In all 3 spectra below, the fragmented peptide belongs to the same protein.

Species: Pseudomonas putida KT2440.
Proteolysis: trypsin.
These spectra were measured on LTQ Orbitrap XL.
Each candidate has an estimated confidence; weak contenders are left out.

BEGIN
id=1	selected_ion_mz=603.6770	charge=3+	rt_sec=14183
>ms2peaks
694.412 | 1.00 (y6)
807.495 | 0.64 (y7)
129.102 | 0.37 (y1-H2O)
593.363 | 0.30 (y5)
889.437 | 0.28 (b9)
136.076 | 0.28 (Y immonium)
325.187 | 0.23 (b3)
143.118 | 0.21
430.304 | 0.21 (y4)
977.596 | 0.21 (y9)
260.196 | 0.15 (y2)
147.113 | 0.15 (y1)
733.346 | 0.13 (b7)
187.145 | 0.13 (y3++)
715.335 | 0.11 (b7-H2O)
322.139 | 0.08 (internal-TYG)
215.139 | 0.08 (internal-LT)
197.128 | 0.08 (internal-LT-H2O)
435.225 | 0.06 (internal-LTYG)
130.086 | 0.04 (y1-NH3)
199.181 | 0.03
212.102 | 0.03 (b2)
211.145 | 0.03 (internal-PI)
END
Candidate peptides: {"NPIYSTGVGLLTYGLLK": "99%"}

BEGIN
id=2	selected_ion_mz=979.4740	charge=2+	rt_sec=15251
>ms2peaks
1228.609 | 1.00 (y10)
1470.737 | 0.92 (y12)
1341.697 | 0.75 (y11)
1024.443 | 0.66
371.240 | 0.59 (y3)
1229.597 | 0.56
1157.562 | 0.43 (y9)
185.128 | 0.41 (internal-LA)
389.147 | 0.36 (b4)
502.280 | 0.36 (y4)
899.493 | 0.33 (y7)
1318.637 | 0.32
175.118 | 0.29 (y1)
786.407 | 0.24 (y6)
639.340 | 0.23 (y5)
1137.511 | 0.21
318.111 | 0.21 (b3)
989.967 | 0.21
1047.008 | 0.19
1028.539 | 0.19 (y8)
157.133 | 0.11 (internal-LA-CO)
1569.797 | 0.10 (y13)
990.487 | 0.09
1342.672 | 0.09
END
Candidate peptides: {"MEGAVELAEEIFHMPVR": "99%"}

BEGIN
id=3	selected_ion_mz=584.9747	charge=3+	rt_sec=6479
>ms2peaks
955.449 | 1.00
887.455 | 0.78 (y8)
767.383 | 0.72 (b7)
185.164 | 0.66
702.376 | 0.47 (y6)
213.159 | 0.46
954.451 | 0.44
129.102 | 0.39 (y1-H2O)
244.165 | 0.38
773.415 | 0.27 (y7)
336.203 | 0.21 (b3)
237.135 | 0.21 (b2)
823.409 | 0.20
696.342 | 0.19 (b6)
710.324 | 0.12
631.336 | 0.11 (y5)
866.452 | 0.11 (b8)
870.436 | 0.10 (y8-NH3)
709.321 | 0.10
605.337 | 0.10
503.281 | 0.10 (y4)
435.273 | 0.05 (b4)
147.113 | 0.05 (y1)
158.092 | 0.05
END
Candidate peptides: {"VHVVTC(+57.02)AVNAAQNIEK": "99%"}

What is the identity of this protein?
Cell division protein FtsA (ftsA, Q88N72).

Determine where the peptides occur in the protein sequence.
VHVVTCAVNAAQNIEK (158-173), MEGAVELAEEIFHMPVR (334-350), NPIYSTGVGLLTYGLLK (366-382).

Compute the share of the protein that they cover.
That is 50 of 420 residues, so 12%.